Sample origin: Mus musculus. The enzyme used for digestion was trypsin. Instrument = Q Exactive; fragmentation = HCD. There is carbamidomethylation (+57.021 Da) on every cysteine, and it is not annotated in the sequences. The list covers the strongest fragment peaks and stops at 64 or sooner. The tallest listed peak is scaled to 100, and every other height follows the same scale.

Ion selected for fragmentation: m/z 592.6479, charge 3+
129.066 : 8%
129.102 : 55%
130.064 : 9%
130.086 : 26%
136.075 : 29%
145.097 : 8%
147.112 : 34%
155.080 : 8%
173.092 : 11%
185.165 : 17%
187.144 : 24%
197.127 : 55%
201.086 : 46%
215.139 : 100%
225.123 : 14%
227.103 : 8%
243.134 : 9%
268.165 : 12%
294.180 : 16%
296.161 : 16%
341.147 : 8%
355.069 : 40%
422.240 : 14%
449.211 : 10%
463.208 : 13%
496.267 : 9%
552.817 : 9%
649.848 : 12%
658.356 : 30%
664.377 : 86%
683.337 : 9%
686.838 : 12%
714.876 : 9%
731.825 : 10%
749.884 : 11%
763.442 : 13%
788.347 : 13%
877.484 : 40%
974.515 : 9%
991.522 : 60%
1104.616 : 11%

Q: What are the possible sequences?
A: ELAEQTLNNVK(+114.04)QFK
Assignment confidence: 99%
Lower-ranked matches: -

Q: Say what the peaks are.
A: y1-H2O 129.102, y1-NH3 130.086, y1 147.112, AE-CO internal 173.092, AE internal 201.086, a2 215.139, b2-H2O 225.123, b2 243.134, y2 294.180, b3-H2O 296.161, y3 422.240, y7^2 496.267, y8^2 552.817, y10-H2O^2 658.356, y4 664.377, y5 763.442, y6 877.484, y7-NH3 974.515, y7 991.522, y8 1104.616

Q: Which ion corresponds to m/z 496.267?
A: Ion y7^2 is the peak at m/z 496.267: the last 7 residues (NNVKQFK), charge 2+.

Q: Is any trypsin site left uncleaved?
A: No missed cleavages.

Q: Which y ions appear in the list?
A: y1, y2, y3, y4, y5, y6, y7 and y8.

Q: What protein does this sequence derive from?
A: ATP-dependent RNA helicase DDX1 (Ddx1, Q91VR5), residues 297 to 310.